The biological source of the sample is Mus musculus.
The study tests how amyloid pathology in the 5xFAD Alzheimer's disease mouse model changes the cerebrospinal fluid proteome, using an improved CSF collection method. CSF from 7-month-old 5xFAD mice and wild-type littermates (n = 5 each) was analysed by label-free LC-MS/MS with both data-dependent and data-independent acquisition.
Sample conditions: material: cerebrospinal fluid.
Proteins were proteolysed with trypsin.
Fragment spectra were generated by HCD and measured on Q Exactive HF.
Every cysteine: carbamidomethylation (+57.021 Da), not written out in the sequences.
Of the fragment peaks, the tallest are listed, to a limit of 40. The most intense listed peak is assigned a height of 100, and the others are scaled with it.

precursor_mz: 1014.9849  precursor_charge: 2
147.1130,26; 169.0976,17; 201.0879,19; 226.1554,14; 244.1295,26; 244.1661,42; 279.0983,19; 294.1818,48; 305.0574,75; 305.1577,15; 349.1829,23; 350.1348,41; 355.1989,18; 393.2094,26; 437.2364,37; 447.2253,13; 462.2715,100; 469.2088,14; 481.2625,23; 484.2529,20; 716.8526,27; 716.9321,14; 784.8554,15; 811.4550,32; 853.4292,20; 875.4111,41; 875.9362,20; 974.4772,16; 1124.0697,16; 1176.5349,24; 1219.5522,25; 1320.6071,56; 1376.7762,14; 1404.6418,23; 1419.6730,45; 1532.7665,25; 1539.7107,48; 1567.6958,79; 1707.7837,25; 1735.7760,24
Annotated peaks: nothing assigned
Sequences that fit: unidentified